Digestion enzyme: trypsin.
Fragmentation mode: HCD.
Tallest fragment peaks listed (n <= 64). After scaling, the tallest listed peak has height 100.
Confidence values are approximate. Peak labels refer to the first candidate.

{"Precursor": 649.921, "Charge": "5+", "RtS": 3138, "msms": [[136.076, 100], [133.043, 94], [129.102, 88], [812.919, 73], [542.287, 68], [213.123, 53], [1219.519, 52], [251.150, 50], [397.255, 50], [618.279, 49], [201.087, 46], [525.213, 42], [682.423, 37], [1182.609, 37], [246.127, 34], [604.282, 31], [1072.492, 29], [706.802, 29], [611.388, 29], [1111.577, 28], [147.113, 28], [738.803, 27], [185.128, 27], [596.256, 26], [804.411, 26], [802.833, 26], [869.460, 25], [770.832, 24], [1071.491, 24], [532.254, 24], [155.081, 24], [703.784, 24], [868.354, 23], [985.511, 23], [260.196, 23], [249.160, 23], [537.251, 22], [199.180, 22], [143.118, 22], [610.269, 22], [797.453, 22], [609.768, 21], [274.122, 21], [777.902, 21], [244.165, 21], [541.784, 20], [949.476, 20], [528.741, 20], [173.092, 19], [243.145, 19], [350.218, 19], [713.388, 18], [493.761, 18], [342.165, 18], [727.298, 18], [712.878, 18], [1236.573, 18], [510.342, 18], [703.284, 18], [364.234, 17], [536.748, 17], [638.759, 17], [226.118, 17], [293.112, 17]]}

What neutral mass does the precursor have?
Evaluating 5 × (m/z − 1.00728) gives 3244.569 Da.

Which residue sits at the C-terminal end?
Lysine, i.e. K.

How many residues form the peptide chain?
28 residues in total.

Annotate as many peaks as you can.
m/z 147.113: y1
m/z 260.196: y2
m/z 397.255: y3
m/z 510.342: y4
m/z 611.388: y5
m/z 682.423: y6
m/z 797.453: y7
m/z 1111.577: y10
m/z 1182.609: y11
m/z 712.878: y13++
m/z 812.919: y15++
m/z 542.287: y15+++
m/z 869.460: y16++
m/z 949.476: y17++
m/z 1072.492: b9
m/z 536.748: b9++
m/z 618.279: b10++
m/z 129.102: y1-H2O
m/z 804.411: y15-NH3++
m/z 609.768: b10-NH3++
m/z 364.234: int(IHL)
m/z 133.043: imm. C(cam)
m/z 136.076: imm. Y
m/z 537.251: b9++ isotope
m/z 610.269: b10-NH3++ isotope

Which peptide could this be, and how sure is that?
1) [Carbamyl]-KVDKNDEAEYIC[Carbamidomethyl]IAENKAGEQDATIHLK [0.99]

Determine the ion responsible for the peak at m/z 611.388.
The peak at m/z 611.388 is the ion y5, which here means the last 5 residues (TIHLK), charge 1+.

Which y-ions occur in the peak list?
y1, y2, y3, y4, y5, y6, y7, y10, y11, y13, y15, y16 and y17.

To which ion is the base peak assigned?
The peak at m/z 136.076 belongs to imm. Y, i.e. the immonium ion of tyrosine.